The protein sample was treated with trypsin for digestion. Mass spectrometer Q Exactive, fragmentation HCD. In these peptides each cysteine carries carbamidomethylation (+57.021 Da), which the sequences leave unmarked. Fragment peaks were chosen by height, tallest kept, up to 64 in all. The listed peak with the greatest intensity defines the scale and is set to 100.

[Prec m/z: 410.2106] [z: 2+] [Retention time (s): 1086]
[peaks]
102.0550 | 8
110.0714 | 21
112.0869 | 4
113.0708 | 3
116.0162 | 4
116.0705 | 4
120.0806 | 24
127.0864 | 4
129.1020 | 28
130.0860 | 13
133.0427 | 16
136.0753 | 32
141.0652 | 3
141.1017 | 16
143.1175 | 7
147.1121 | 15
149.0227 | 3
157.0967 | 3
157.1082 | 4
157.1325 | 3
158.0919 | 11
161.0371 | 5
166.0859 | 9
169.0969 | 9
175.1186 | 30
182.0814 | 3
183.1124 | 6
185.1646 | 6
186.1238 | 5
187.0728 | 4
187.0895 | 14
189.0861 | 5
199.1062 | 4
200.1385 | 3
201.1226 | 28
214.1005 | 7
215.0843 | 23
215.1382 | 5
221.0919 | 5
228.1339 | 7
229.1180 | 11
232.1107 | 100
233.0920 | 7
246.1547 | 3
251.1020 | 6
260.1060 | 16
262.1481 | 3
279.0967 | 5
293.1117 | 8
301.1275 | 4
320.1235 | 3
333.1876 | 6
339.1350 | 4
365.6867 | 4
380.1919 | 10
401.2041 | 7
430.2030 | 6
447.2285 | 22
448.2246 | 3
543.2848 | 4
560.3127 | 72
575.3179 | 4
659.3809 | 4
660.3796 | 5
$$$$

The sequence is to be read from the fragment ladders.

The neutral mass calculated from the precursor m/z 410.2106 and charge 2+ is 818.407 Da.

y-ion ladder, read starting at the C-terminus, from H2O plus a proton (19.018):
y1 175.1186: +156.1008 = R
y2 246.1547: +71.0361 = A
y3 333.1876: +87.0329 = S
y4 447.2285: +114.0409 = N
y5 560.3127: +113.0842 = L/I
y6 659.3809: +99.0682 = V
Step from the final y ion to the whole peptide (MH+): 160.03 = C(+57.02)

The match is the peptide CVLNSAR. Its calculated mass is 818.407 Da. The ladders do not distinguish L from I.

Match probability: 99%
Ion assignments:
232.1107  a2
560.3127  y5
175.1186  y1
447.2285  y4
133.0427  a1
260.1060  b2
158.0919  y1-NH3
228.1339  internal LN
401.2041  precursor-H2O²⁺
333.1876  y3
430.2030  y4-NH3
112.0869  imm R-NH3
543.2848  y5-NH3
157.1082  y1-H2O
659.3809  y6
200.1385  internal LN-CO
246.1547  y2